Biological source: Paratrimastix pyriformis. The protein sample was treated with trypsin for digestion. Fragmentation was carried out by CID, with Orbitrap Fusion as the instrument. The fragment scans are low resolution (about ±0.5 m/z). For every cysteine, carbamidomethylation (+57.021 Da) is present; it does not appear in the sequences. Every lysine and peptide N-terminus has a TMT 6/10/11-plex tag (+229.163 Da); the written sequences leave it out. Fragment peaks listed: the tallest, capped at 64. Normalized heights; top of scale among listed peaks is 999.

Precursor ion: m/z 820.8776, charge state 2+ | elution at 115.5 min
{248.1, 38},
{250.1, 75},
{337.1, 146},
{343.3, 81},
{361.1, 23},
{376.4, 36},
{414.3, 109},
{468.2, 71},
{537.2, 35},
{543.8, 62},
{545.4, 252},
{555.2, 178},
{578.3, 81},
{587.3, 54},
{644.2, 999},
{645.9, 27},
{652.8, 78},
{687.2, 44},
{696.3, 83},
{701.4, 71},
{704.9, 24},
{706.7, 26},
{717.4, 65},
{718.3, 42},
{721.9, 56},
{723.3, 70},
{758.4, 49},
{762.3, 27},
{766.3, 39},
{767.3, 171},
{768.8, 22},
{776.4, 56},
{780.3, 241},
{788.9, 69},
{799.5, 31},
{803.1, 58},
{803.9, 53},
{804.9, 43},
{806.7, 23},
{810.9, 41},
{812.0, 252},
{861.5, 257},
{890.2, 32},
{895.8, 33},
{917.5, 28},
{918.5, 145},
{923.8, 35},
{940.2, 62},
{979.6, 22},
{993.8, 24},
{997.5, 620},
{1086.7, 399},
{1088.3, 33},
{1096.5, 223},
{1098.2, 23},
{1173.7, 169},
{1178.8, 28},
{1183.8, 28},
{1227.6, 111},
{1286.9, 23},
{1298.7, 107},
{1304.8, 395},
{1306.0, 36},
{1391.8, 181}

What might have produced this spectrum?
IAMVGCGPASMSCA
Conf.: confident, 99%

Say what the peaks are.
250.1,y2
337.1,y3
343.3,b1
414.3,b2
468.2,y4
537.2,y5-18
545.4,b3
555.2,y5
701.4,b5
723.3,y7
762.3,y8-18
780.3,y8
812.0,precursor-18^2
861.5,b6
918.5,b7
997.5,y10 or b8-18
1086.7,b9
1096.5,y11
1173.7,b10
1227.6,y12
1298.7,y13
1304.8,b11
1306.0,b11 M+1
1391.8,b12

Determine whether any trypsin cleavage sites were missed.
Missed sites: 0.

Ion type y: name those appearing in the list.
y2, y3, y4, y5, y7, y8, y11, y12 and y13.

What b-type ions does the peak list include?
b1, b2, b3, b5, b6, b7, b9, b10, b11 and b12.